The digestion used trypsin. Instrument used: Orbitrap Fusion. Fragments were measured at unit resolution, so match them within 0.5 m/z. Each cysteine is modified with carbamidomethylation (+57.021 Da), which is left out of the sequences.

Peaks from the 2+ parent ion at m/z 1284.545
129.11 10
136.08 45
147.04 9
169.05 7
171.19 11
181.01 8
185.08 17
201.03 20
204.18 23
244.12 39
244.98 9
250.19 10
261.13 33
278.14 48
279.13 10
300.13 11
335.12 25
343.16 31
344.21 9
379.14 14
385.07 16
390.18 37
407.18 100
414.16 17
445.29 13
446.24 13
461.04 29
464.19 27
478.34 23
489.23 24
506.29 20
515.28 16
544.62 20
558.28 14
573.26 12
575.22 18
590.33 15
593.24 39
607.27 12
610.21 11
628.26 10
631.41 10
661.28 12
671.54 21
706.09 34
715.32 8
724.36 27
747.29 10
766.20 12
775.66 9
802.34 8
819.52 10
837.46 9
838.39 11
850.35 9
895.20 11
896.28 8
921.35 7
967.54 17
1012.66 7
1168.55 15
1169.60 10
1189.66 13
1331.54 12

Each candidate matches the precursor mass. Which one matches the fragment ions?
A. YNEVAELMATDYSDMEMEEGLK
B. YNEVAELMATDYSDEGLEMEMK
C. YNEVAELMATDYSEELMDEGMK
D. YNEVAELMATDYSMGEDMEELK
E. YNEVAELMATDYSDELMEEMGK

E. Matching b and y ions: 10 for A, 9 for B, 10 for C, 8 for D and 14 for E.

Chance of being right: 0.99
Annotation:
y_1-H2O	129.11
y_1	147.04
y_2	204.18
a_2	250.19
b_2-NH3	261.13
b_2	278.14
y_3	335.12
a_3	379.14
b_3-NH3	390.18
b_3	407.18
y_4-H2O	446.24
y_4	464.19
a_4	478.34
b_4-NH3	489.23
b_4	506.29
y_5	593.24
y_6	724.36
b_7-NH3	802.34
b_7	819.52
y_7	837.46
y_10	1168.55
y_10 isotope	1169.60
y_11	1331.54